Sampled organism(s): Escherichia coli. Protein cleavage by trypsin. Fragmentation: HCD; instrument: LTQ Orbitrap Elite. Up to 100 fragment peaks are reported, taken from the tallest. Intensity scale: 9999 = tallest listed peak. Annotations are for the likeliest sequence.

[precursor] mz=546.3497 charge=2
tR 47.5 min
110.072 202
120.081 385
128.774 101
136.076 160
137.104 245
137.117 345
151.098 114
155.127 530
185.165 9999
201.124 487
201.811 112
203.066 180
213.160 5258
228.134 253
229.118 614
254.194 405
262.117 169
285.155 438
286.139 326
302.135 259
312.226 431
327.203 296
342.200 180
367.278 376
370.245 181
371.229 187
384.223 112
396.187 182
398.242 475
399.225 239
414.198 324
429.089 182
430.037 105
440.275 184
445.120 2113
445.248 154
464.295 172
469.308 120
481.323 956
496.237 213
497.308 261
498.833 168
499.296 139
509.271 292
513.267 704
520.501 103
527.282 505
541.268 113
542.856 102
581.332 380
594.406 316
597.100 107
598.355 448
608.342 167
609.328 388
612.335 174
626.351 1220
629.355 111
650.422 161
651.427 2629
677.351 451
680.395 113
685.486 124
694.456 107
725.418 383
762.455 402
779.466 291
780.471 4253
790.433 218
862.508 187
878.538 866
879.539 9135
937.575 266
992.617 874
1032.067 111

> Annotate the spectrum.
137.117: y1-H2O
155.127: y1
185.165: a2
201.124: int. VE-CO
213.160: b2
228.134: int. IN
229.118: int. VE
254.194: y2
285.155: int. GIN
286.139: int. VEG
312.226: b3
327.203: int. NLV
342.200: int. IVE
367.278: y3
398.242: int. GINL
399.225: int. IVEG
414.198: int. EGIN
440.275: y8 2+
464.295: y4-NH3
481.323: y4
594.406: y5
651.427: y6
725.418: b7
762.455: y7-H2O
780.471: y7
862.508: y8-NH3
879.539: y8
937.575: b9
992.617: y9

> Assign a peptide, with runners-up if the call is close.
VIVEGINLVK(+8)
Certainty: 0.99
Not ruled out: none found

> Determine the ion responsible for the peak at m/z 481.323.
m/z 481.323 corresponds to y4, i.e. the last 4 residues (NLVK), charge 1+.

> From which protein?
Large ribosomal subunit protein uL24 (rplX, P60625), residues 34 to 43.

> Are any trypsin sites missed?
No site was missed.